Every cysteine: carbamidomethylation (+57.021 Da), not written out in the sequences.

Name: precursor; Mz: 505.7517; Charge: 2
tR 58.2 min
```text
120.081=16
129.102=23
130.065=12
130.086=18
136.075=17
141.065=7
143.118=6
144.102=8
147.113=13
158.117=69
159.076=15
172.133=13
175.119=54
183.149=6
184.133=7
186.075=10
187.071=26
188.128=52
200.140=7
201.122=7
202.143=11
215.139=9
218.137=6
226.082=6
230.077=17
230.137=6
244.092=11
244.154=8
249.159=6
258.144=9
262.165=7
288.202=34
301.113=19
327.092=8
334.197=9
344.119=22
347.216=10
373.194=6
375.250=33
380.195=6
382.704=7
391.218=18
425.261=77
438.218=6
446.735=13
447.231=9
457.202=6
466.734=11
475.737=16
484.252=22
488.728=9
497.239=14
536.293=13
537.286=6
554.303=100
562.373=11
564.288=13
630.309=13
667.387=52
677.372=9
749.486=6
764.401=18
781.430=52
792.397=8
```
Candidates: {"[Carbamyl]-GENLEHLR": "99%"}
Modifications: carbamylation on the N-terminus; Intensity explained: 47%; Protein: Vesicle-associated membrane protein 8 (VAMP8, Q9BV40); Organism: Homo sapiens; Precursor neutral mass: 1009.489 Da
Identified fragments: 175.12 is y1, 288.20 is y2, 425.26 is y3, 554.30 is y4, 667.39 is y5, 334.20 is y5^2+, 781.43 is y6, 391.22 is y6^2+, 230.08 is b2, 344.12 is b3, 457.20 is b4, 536.29 is y4-H2O, 764.40 is y6-NH3, 382.70 is y6-NH3^2+, 446.74 is y7-H2O^2+, 447.23 is y7-NH3^2+, 327.09 is b3-NH3, 497.24 is p-NH3^2+, 226.08 is internal EN-H2O, 244.09 is internal EN

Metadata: The material is from Homo sapiens. Experimental condition: run type: fraction series; strain: HEK293; material: cells; dose: 250 µg peptide; fraction: 03. The digestion used trypsin. Fragmentation: HCD.